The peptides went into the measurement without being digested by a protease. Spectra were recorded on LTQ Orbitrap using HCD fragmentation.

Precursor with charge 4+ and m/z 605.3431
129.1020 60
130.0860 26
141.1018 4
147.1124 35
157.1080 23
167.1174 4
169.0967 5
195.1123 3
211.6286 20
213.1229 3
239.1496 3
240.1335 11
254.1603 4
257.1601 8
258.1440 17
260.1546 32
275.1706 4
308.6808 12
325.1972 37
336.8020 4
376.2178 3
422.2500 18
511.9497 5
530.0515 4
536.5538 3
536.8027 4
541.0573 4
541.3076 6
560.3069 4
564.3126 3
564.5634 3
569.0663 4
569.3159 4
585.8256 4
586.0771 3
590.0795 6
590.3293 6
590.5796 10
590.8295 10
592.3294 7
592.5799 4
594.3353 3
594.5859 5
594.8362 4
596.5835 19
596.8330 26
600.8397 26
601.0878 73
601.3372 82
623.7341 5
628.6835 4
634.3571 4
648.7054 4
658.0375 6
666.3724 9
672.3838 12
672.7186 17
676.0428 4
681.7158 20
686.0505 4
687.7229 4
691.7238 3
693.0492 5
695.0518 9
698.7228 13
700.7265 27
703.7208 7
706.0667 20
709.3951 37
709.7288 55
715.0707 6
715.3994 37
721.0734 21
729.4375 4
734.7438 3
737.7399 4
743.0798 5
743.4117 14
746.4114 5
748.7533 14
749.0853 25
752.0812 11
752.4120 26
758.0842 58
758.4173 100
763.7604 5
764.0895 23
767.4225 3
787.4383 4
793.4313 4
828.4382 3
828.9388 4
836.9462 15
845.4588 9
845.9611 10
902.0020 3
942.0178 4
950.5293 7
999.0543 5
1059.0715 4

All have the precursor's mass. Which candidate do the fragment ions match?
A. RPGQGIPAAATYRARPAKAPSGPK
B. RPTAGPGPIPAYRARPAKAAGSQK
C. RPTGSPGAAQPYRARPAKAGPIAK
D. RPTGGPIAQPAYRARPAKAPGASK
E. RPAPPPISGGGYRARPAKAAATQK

E = RPAPPPISGGGYRARPAKAAATQK. The counts of b and y ions that match are 3 for A, 5 for B, 3 for C, 5 for D and 23 for E.

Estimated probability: 0.99
Fragment matches:
* 129.10 = y1-H2O
* 130.09 = y1-NH3
* 141.10 = internal PA-CO
* 147.11 = y1
* 167.12 = internal PP-CO
* 169.10 = internal PA
* 195.11 = internal PP
* 211.63 = b4++
* 254.16 = b2
* 257.16 = y2-H2O
* 258.14 = y2-NH3
* 260.15 = b5++
* 275.17 = y2
* 308.68 = b6++
* 325.20 = b3
* 376.22 = y3
* 422.25 = b4
* 511.95 = b15+++
* 600.84 = precursor-H2O++++
* 601.09 = precursor-NH3++++
* 601.34 = precursor-NH3++++ M+1
* 634.36 = b19+++
* 658.04 = b20+++
* 666.37 = y20+++
* 681.72 = b21+++
* 698.72 = y21+++
* 715.40 = b22+++
* 729.44 = b7
* 758.08 = b23+++
* 758.42 = b15-H2O++
* 767.42 = b15++
* 793.43 = y16-NH3++
* 836.95 = y17-NH3++
* 845.46 = y17++
* 845.96 = y17++ M+1
* 902.00 = y18++
* 950.53 = y19++
* 999.05 = y20++